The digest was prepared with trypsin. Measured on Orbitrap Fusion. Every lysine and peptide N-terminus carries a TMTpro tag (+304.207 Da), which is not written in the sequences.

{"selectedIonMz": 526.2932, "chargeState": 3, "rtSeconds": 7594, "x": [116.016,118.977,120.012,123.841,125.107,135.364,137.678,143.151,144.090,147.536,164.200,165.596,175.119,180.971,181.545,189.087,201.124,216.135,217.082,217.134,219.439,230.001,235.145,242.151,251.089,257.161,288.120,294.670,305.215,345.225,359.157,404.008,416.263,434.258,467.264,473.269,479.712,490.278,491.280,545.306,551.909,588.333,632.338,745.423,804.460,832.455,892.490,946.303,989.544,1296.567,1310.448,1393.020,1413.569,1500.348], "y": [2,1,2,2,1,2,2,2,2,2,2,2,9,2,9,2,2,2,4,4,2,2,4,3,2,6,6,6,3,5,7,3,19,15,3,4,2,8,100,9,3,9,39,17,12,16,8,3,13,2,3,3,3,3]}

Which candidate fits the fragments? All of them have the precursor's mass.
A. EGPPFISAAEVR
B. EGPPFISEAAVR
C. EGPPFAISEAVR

Answer: B
Matched b and y ions by option: 10 for A, 12 for B and 9 for C.

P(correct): 99%
Peak identities: y1 (175.119); int(SE-CO) (189.087); int(IS) (201.124); int(SE) (217.082); int(AAV) (242.151); y2-NH3 (257.161); int(SEA) (288.120); tag ion (305.215); y3 (345.225); int(SEAA) (359.157); y4 (416.263); b1 (434.258); b2-H2O (473.269); b2 (491.280); y5 (545.306); b3 (588.333); y6 (632.338); y7 (745.423); a5 (804.460); b5 (832.455); y8 (892.490); y9 (989.544)